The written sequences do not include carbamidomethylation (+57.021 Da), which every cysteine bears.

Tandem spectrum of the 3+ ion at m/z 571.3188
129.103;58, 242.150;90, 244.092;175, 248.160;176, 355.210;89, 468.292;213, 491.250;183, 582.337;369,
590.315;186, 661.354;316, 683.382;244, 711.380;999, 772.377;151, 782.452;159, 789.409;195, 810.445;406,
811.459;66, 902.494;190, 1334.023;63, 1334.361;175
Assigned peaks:
y2: 248.16
y4: 491.25
y5: 590.32
y6: 661.35
y7: 789.41
y8: 902.49
b3: 355.21
b4: 468.29
b5: 582.34
b6: 711.38
b7: 810.45
y1-H2O: 129.10
y7-NH3: 772.38
a6: 683.38
a7: 782.45
int(LQ): 242.15
int(NE): 244.09
What it could be: {"(fo)-RGLLNEVLQAVNETK": 0.85}
Chemical formula: C73H126N22O25
Calculated monoisotopic mass: 1710.9264 Da
Precursor error: +4.7 ppm
Matched intensity: 93%
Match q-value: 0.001
Observed mass: 1710.935 Da
Residues whose order the peaks leave open: R1-L3, N12-E13, T14-K15

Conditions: Protease used: trypsin. Dissociation method: HCD.